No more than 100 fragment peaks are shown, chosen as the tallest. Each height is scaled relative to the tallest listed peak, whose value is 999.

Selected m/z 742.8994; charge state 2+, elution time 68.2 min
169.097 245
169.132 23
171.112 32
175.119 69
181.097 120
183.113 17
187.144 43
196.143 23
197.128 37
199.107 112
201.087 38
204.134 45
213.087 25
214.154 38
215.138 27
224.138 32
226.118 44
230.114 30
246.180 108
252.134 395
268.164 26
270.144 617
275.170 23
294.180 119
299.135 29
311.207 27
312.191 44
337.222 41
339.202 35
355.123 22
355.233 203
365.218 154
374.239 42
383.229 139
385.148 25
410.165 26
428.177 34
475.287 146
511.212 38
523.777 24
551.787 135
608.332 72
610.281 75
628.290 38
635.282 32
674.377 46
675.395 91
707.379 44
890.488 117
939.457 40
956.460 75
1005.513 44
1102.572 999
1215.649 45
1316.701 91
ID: APTLPDSQTVTQVK
Posterior probability: 0.99
Other candidates: n/a
PTMs: none
Elemental formula: C64H109N17O23
Intensity explained: 83%
Backbone bonds with an ion: 10 of 13
From protein: ferredoxin--NADP(+) reductase (SPO2637, Q5LQ59)
Protein positions: 15-28
Species: Ruegeria pomeroyi
Observed mass: 1483.784 Da
Order taken from the database: S7-Q8, T9-V10, V13-K14
Peaks accounted for:
m/z 169.097: b2
m/z 171.112: int(PT-28)
m/z 181.097: int(PT-18)
m/z 187.144: int(TL-28)
m/z 197.128: int(TL-18)
m/z 199.107: int(PT)
m/z 213.087: int(PD)
m/z 215.138: int(TL)
m/z 230.114: int(QT)
m/z 246.180: y2
m/z 252.134: b3-18
m/z 270.144: b3
m/z 294.180: int(PTL-18)
m/z 312.191: int(PTL)
m/z 355.233: a4
m/z 365.218: b4-18
m/z 374.239: y3
m/z 383.229: b4
m/z 428.177: int(PDSQ)
m/z 475.287: y4
m/z 551.787: y10^2
m/z 608.332: y11^2
m/z 628.290: int(PDSQTV)
m/z 675.395: y6
m/z 707.379: y13^2
m/z 890.488: y8
m/z 1005.513: y9
m/z 1102.572: y10
m/z 1215.649: y11
m/z 1316.701: y12

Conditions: Species listed for the study: Alteromonas macleodii and Ruegeria pomeroyi DSS-3. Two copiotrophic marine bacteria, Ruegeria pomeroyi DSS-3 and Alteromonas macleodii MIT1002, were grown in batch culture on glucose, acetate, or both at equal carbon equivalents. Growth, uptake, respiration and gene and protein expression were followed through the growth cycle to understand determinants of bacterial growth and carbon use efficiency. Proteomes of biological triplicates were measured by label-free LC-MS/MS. The sample: strain: DSS-3; material: cells; medium: acetate. The protease here was trypsin. Instrument: Orbitrap Fusion.